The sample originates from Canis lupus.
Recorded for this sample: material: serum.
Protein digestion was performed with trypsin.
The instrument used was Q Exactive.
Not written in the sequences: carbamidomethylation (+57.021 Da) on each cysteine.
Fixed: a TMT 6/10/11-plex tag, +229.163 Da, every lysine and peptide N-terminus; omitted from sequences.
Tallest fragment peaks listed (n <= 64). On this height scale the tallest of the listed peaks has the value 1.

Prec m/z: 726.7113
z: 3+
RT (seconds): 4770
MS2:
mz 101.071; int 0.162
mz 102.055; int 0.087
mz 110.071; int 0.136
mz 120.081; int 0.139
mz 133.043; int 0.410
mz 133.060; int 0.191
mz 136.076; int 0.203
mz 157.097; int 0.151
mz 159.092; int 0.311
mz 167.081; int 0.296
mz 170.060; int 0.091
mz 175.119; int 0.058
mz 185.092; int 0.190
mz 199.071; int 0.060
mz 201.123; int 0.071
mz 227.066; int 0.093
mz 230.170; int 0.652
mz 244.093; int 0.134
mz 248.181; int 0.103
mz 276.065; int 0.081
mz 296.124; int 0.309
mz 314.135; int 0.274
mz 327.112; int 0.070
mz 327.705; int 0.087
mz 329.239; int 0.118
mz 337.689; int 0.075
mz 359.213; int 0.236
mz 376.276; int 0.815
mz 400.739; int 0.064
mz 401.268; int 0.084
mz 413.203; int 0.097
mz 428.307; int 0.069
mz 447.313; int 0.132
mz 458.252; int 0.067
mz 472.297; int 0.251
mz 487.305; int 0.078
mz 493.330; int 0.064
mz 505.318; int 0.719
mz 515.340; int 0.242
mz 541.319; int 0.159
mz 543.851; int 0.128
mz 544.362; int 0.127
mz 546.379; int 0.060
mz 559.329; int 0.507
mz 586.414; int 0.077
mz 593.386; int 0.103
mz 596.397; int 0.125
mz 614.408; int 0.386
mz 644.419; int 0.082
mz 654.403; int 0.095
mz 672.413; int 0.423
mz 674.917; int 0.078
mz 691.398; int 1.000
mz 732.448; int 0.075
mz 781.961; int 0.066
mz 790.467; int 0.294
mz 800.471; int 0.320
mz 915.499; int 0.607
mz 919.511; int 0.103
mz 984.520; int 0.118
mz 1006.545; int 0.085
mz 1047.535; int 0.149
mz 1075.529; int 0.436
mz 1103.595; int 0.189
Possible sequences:
- EISLQDCPSEVWEK [0.99]
Calculated monoisotopic mass: 2177.1080 Da
Cleavages seen: 13 of 13
Organism: Canis lupus
Residues the ladder does not order: none
Assigned peaks:
imm(Q)	101.071
imm(E)	102.055
imm(C(cam))	133.043
int PS-CO	157.097
imm(W)	159.092
int PS-H2O	167.081
int PS	185.092
int IS	201.123
cleaved tag	230.170
int QD	244.093
int DC	276.065
int PSE-H2O	296.124
int PSE	314.135
y3-NH3 2+	337.689
b1	359.213
y1	376.276
int PSEV	413.203
b2	472.297
y2-H2O	487.305
y2	505.318
b3-H2O	541.319
b3	559.329
a4	644.419
b4-H2O	654.403
b4	672.413
y3	691.398
y4	790.467
b5	800.471
b6	915.499
y5	919.511
y6	1006.545
a7	1047.535
b7	1075.529
y7	1103.595